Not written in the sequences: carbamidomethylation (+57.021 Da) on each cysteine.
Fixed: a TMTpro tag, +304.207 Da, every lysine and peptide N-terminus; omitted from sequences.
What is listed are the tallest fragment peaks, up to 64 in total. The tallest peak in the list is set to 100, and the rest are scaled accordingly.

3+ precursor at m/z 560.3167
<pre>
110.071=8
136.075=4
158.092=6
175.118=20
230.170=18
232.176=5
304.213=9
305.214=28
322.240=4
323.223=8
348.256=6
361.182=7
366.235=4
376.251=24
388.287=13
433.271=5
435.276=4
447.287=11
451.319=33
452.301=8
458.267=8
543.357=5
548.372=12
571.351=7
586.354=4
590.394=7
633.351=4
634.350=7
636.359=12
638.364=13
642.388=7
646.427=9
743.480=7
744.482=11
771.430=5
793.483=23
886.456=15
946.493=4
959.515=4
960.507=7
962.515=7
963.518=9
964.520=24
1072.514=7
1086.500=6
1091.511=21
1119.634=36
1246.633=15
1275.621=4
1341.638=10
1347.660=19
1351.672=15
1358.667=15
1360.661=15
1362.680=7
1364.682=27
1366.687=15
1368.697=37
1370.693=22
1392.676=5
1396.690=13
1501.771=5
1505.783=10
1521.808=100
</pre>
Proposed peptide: H(ox)IAEDADRK - highly likely
Modified residues: oxidation on H1; Chemical formula: C59[13C]14H121N17[15N]4O23; Monoisotopic mass: 1677.9295 Da; Error: -0.7 ppm; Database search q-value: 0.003; Source protein: Tropomyosin alpha-1 chain (Tpm1, P58771); Location: 153-161; Taxon: Mus musculus
Ions assigned: 110.071 is H immonium, 304.213 is y2^2+, 305.214 is tag ion, 451.319 is y1, 458.267 is b1, 543.357 is a2, 571.351 is b2, 590.394 is y2-17, 642.388 is b3, 771.430 is b4, 793.483 is y4, 886.456 is b5, 1072.514 is b7

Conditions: Taxon: Mus musculus. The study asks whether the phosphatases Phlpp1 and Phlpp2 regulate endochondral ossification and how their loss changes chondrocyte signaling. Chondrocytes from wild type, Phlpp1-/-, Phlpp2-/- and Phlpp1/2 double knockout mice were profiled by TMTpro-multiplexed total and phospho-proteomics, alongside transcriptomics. Sample details: material: chondrocytes; extract: total protein (unenriched); fraction: 09. Protease used: trypsin. Note that the instrument was Orbitrap Fusion Lumos.